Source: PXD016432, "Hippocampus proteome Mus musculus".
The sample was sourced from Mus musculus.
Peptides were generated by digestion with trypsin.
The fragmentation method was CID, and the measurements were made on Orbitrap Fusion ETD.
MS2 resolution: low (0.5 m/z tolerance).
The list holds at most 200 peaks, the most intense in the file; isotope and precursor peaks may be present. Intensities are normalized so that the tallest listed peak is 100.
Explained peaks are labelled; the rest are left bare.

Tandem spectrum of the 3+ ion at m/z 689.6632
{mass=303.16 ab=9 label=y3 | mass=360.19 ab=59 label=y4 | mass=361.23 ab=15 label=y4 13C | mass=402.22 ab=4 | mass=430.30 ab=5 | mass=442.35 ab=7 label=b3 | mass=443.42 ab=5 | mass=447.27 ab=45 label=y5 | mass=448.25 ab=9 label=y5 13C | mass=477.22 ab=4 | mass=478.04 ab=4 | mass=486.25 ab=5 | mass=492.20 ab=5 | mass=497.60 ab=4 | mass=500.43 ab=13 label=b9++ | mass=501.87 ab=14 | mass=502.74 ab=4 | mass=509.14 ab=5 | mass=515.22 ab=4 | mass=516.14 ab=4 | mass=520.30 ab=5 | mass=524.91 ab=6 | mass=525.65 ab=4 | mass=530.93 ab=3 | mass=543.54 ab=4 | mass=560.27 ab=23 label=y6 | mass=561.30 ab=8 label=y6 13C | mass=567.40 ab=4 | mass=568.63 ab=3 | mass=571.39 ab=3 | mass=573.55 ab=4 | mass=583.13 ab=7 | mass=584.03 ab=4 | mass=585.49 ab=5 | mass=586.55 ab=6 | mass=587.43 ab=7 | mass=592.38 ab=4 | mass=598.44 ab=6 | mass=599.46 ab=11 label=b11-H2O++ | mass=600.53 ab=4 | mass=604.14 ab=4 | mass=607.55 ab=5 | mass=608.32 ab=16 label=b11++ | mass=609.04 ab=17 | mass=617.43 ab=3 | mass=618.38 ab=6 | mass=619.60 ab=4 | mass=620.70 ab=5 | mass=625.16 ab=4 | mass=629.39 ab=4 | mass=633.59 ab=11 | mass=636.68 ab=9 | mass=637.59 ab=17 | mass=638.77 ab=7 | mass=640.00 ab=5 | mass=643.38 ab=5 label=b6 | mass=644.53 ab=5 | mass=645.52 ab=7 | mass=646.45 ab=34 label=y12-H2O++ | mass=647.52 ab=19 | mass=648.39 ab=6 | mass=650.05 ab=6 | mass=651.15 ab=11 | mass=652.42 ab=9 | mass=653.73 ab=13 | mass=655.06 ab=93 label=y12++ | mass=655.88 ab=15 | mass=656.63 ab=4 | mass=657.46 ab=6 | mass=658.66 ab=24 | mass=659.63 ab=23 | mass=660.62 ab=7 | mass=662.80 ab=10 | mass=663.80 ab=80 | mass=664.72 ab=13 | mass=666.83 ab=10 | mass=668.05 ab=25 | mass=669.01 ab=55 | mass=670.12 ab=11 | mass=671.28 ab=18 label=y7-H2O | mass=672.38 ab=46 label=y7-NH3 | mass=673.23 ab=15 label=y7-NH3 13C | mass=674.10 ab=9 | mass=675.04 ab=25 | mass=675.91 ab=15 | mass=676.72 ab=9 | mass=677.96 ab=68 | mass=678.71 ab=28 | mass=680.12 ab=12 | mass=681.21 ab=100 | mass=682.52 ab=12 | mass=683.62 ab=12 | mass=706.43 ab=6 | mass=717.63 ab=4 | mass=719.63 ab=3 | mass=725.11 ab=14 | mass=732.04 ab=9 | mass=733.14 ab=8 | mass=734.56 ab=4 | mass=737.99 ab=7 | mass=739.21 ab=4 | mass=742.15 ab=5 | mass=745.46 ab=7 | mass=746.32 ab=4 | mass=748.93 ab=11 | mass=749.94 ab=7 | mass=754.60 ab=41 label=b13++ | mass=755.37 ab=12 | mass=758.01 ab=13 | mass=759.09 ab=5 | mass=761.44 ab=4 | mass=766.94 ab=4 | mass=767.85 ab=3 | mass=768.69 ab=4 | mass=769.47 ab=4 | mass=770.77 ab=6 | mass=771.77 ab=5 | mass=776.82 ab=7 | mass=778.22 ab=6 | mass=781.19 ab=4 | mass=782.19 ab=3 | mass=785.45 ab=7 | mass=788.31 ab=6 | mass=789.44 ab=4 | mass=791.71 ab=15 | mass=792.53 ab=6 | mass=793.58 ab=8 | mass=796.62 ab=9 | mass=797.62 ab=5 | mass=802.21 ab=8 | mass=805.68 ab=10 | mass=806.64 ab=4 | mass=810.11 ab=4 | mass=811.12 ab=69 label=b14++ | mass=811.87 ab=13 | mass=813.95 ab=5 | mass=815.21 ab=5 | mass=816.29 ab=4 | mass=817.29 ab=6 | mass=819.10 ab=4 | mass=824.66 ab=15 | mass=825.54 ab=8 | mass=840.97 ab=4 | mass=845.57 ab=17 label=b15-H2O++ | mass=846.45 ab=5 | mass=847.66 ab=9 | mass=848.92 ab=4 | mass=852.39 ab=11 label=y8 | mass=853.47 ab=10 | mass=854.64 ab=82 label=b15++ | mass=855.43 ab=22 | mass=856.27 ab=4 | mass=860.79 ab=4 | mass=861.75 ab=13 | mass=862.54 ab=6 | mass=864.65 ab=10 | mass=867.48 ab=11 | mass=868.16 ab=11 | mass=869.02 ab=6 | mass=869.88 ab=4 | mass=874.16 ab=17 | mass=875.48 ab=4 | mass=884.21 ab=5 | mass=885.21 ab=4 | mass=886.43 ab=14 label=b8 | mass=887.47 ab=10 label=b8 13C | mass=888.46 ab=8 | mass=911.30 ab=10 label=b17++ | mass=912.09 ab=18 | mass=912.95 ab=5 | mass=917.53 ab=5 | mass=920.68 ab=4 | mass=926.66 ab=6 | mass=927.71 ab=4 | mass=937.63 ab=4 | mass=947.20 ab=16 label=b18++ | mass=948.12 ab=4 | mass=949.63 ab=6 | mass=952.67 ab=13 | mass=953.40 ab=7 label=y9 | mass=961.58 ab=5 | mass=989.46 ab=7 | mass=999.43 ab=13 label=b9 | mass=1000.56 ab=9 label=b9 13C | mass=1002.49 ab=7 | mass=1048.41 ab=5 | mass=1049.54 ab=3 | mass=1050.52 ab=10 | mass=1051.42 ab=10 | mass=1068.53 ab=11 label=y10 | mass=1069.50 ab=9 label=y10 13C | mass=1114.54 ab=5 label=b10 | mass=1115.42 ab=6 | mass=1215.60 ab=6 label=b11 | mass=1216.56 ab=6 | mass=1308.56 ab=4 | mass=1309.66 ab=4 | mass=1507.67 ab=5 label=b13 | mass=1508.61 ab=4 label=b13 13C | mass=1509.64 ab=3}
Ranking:
1. [Carbamyl]-RIEGSGDQIDTYELSGGAR	85%
Mods: carbamylation on the N-terminus
Theoretical neutral mass: 2065.9665 Da
Cleavages seen: 13 of 18
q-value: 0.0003
Species: Mus musculus
Neutral mass: 2065.968 Da